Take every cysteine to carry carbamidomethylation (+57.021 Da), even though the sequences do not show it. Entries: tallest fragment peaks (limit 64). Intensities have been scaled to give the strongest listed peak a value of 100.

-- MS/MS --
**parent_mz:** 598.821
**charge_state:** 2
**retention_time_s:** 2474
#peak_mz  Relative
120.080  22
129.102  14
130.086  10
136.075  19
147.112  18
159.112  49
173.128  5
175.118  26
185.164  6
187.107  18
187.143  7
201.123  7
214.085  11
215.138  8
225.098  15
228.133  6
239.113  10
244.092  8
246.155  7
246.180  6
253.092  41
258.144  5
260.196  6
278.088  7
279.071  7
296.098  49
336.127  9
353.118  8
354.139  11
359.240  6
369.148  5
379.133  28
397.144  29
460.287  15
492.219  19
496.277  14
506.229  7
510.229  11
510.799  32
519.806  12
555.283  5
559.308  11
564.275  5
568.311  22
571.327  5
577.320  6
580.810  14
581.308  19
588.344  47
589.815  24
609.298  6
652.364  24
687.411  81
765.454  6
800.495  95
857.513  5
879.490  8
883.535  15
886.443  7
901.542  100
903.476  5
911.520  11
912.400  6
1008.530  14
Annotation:
* 175.12 = y1
* 187.14 = internal TL-CO
* 215.14 = internal TL
* 228.13 = internal VQ
* 239.11 = internal HT
* 246.16 = y2
* 278.09 = b2-H2O
* 296.10 = b2
* 359.24 = y3
* 369.15 = a3
* 379.13 = b3-H2O
* 397.14 = b3
* 460.29 = y4
* 492.22 = b4-H2O
* 510.23 = b4
* 510.80 = y9-H2O++
* 519.81 = y9++
* 588.34 = y5
* 589.82 = p-H2O++
* 609.30 = b5
* 687.41 = y6
* 800.50 = y7
* 883.54 = y8-H2O
* 901.54 = y8
Call: (carb)-DHTLVQTIAR
Probability correct: 99%
Could also be: none
Modifications: carbamylation on the N-terminus
Formula: C50H85N17O17
Monoisotopic mass: 1195.6309 Da
Cleavages seen: 9 of 9
Protein match: Ribosomal RNA processing protein 1 homolog B (RRP1B, Q14684)
Position in protein: 205-214
Neutral mass: 1195.627 Da
Residues the ladder does not order: none

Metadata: Sampled organism(s): Homo sapiens. Sample conditions: run type: fraction series; strain: HEK293; material: cells; dose: 1 mg peptide; fraction: 02. Proteins were subjected to digestion with trypsin. Precursor fragmentation: HCD.